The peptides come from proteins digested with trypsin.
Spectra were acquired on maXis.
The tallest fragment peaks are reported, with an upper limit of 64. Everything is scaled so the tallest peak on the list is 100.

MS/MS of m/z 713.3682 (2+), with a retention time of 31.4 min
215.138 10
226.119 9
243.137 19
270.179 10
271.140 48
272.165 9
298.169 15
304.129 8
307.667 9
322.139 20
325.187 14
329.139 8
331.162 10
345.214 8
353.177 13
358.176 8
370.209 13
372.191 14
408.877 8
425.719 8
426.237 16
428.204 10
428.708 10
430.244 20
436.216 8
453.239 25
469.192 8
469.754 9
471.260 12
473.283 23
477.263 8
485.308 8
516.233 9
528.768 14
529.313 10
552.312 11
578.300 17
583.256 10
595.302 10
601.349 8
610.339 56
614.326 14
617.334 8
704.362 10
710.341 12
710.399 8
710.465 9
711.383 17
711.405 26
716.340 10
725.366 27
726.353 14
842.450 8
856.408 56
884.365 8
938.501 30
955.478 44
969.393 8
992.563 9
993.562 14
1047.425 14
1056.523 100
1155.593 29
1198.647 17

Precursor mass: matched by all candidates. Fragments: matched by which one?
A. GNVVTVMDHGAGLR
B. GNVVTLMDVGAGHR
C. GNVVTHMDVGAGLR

Option A: GNVVTVMDHGAGLR. b and y ion matches: 13 for A, 8 for B and 9 for C.

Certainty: high, 99%
Interpreted peaks:
| m/z | ion |
|---|---|
| 473.283 | y_5 |
| 610.339 | y_6 |
| 725.366 | y_7 |
| 856.408 | y_8 |
| 428.708 | y_8²⁺ |
| 955.478 | y_9 |
| 1056.523 | y_10 |
| 528.768 | y_10²⁺ |
| 1155.593 | y_11 |
| 578.300 | y_11²⁺ |
| 271.140 | b_3 |
| 370.209 | b_4 |
| 471.260 | b_5 |
| 353.177 | b_4-NH3 |
| 552.312 | b_6-H2O |
| 704.362 | p-H2O²⁺ |